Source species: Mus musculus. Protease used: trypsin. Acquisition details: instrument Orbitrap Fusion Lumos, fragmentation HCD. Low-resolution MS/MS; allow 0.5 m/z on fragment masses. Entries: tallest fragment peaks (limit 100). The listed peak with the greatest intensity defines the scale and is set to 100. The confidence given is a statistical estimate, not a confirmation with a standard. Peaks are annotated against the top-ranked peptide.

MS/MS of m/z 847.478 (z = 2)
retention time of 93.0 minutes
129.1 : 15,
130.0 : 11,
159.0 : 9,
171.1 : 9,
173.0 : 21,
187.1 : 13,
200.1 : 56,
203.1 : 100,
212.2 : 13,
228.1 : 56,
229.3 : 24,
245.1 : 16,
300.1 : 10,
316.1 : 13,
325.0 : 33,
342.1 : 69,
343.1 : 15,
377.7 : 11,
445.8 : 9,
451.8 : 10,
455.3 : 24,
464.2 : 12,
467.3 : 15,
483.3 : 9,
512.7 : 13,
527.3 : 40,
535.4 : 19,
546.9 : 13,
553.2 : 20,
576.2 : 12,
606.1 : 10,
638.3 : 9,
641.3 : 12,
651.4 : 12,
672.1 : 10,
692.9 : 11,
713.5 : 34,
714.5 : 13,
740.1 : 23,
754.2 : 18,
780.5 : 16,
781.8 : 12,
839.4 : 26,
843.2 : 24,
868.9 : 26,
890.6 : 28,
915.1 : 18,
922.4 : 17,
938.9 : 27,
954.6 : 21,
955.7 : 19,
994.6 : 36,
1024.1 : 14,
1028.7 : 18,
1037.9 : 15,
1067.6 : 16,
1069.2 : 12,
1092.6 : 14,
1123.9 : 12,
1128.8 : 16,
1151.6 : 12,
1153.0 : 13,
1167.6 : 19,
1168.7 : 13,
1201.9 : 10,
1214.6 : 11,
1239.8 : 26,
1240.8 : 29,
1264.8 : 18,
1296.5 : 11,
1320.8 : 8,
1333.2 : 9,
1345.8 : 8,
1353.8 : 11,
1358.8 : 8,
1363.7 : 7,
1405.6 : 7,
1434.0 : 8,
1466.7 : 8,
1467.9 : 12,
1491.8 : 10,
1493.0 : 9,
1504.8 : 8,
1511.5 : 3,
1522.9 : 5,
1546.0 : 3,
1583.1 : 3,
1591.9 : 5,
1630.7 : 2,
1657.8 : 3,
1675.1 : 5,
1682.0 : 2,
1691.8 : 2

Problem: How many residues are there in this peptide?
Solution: 16 amino acid residues.

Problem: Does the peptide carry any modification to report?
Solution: Negative.

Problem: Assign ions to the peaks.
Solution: 203.1 (y2), 316.1 (y3), 527.3 (y5), 954.6 (y9), 1067.6 (y10), 1239.8 (y12), 1466.7 (y14), 228.1 (b2), 342.1 (b3), 455.3 (b4), 1167.6 (b11), 1264.8 (b12), 1491.8 (b14), 200.1 (a2), 1168.7 (b11 M+1), 1493.0 (b14 M+1)

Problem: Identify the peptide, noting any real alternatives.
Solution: NINIGDISIKVPNLPS (0.99)

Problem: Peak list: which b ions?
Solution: b2, b3, b4, b11, b12 and b14.

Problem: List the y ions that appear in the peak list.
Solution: y2, y3, y5, y9, y10, y12 and y14.